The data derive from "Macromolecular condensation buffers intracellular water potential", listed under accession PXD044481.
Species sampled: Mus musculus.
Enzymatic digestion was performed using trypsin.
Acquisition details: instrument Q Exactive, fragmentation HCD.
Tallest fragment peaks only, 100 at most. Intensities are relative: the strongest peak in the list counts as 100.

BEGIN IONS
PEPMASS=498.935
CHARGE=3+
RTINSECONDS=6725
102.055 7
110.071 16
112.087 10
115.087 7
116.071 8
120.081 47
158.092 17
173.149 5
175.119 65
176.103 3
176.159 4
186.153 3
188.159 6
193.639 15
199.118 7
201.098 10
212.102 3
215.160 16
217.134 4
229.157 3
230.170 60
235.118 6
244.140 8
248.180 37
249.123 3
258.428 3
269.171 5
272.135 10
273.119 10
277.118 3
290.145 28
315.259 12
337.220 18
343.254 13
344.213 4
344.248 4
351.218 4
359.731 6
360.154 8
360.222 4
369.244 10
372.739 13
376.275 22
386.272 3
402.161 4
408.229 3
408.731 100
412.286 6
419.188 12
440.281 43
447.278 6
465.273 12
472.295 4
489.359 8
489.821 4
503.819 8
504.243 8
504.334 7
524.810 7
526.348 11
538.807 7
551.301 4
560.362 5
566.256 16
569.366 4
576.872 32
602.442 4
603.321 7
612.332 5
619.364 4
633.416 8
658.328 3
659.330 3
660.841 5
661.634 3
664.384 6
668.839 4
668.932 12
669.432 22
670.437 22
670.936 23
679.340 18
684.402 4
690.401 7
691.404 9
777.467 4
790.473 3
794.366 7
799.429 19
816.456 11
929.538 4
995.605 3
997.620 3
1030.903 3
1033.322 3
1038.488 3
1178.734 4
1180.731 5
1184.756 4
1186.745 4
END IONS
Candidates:
1) (tmt)-RAPFDLFEN(deam)R (99%)
Modifications: a TMT 6/10/11-plex tag on the N-terminus and deamidation on N9 | Monoisotopic mass: 1493.7830 Da | Explained intensity: 51% | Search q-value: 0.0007 | Species: Mus musculus | Order not shown by the fragments: P3-F4
Assignments:
102.055,Imm-E
112.087,Imm-R-NH3
120.081,Imm-F
158.092,y(1)-NH3
175.119,y(1)
193.639,b(1)++
229.157,b(2)++
230.170,cleaved tag
249.123,internal FE-CO
269.171,b(3)-NH3++
272.135,y(2)-H2O
273.119,y(2)-NH3
277.118,internal FE
290.145,y(2)
351.218,b(4)++
360.154,internal PFD
386.272,b(1)
402.161,y(3)-NH3
408.731,b(5)++
419.188,y(3)
440.281,b(2)-NH3
465.273,b(6)++
538.807,b(7)++
566.256,y(4)
660.841,b(9)++
679.340,y(5)
684.402,b(4)-NH3
794.366,y(6)
799.429,b(5)-NH3
816.456,b(5)
929.538,b(6)
1038.488,y(8)